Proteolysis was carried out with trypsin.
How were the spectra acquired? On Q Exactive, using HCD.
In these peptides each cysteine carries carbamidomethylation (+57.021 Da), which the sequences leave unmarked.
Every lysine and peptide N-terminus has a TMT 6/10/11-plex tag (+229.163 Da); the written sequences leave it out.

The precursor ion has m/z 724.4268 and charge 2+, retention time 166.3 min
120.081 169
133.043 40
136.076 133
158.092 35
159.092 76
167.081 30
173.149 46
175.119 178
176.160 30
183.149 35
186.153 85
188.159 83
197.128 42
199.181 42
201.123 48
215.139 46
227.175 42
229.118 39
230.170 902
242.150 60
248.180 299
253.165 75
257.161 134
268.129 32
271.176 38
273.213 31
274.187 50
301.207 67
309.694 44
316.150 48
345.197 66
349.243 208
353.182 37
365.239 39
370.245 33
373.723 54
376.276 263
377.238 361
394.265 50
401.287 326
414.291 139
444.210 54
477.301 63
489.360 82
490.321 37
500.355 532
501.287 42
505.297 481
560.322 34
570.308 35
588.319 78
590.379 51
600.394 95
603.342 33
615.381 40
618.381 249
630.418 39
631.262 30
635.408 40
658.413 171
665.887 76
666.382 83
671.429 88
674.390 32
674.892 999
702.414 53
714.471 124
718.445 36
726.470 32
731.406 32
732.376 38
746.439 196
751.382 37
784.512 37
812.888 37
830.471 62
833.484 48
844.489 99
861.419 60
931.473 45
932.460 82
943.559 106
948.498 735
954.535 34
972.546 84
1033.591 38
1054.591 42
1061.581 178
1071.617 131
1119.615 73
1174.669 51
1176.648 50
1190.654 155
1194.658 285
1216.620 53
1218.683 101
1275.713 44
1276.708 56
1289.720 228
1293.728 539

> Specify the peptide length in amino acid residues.
10 residues long.

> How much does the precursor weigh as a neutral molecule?
Evaluating 2 × (m/z − 1.00728) gives 1446.839 Da.

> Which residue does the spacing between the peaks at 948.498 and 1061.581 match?
gap=113.083; residue=leucine or isoleucine (L/I); residue mass=113.084

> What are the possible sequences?
FQLQSDLLRV
Assignment confidence: 99%
Lower-ranked matches: none close

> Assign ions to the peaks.
F immonium = 120.081 | tag ion = 230.170 | y2-NH3 = 257.161 | y2 = 274.187 | internal-SDL = 316.150 | a1 = 349.243 | y3-NH3 = 370.245 | b1 = 377.238 | internal-LQSD = 444.210 | a2 = 477.301 | y4 = 500.355 | b2 = 505.297 | y5 = 615.381 | b3 = 618.381 | b9++ = 665.887 | y6 = 702.414 | a4 = 718.445 | b4 = 746.439 | y7 = 830.471 | b6-NH3 = 931.473 | y8 = 943.559 | b6 = 948.498 | a7 = 1033.591 | y9-NH3 = 1054.591 | b7 = 1061.581 | y9 = 1071.617 | b8 = 1174.669